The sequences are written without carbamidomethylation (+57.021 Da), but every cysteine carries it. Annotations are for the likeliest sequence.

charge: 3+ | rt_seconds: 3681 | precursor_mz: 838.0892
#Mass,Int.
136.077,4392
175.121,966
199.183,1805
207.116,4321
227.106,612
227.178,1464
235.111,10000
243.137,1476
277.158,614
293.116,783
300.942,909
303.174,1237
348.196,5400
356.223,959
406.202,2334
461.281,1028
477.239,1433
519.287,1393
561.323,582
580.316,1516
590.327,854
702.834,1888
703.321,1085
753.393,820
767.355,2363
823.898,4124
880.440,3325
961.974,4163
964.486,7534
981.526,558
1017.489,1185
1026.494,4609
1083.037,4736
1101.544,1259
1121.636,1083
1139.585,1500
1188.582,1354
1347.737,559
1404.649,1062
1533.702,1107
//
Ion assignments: b2 = 235.111 | y8 = 964.486 | b3 = 348.196 | y18^2 = 1083.037 | y17^2 = 1026.494 | imm(Y) = 136.077 | a2 = 207.116 | y16^2 = 961.974 | y14^2 = 823.898 | y15^2 = 880.440 | y13^2 = 767.355 | LEY internal = 406.202 | y12^2 = 702.834 | IL-28 internal = 199.183 | y4 = 580.316 | y19^2 = 1139.585 | LE internal = 243.137 | IL internal = 227.178 | ILEY internal = 519.287 | y10 = 1188.582 | y9 = 1101.544 | y17-18^2 = 1017.489 | y13 = 1533.702 | y12 = 1404.649 | b4 = 461.281 | y1 = 175.121 | ILE internal = 356.223 | b5 = 590.327 | b6 = 753.393 | EY internal = 293.116 | YL internal = 277.158
Putative peptide: YAILEYLIESESHPTADEIYR, 0.99
Share of listed intensity explained: 91%; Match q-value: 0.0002; Protein match: Fur family transcriptional regulator (RAK27_08055, A0AAW9JSL5); Organism: Carnobacterium maltaromaticum; Precursor neutral mass: 2511.246 Da

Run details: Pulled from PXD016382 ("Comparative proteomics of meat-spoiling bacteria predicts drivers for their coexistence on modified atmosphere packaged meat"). The protein sample was treated with trypsin for digestion. How were the spectra acquired? On Q Exactive HF-X, using HCD.